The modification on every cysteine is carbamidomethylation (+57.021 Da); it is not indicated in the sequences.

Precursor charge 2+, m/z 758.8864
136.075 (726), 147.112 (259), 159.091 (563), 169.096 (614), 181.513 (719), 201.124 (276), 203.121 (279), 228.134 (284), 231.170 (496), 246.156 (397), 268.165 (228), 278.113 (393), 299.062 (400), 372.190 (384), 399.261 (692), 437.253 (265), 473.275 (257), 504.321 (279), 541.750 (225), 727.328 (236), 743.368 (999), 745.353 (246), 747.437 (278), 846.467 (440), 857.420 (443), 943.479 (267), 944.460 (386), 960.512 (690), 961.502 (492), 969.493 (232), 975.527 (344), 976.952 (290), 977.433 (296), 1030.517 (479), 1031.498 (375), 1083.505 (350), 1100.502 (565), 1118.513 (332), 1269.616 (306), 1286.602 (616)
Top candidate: GLGQECVLSSSPAVL (prob. 85%) / none of these (prob. 15%)
Modified residues: only the fixed ones; Theoretical neutral mass: 1515.7603 Da; Bonds covered: 5 of 14; From protein: DNA-dependent protein kinase catalytic subunit (PRKDC, P78527); Taxon: Homo sapiens; Measured neutral mass: 1515.758 Da
Peak identities: 228.134 [b3], 231.170 [y2], 268.165 [int(PAV)], 399.261 [y4], 857.420 [b8], 944.460 [b9], 1100.502 [b11-H2O], 1118.513 [b11], 1286.602 [b13]

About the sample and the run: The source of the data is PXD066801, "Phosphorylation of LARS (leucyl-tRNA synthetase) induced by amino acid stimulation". Sample origin: Homo sapiens. Sample conditions: strain: HEK293T; material: cells; genotype: overexpression of FLAG-tagged LARS; extract: anti-FLAG affinity purification, in-gel digest of LARS band. Protease for the digest: trypsin. Data acquired on Orbitrap Eclipse.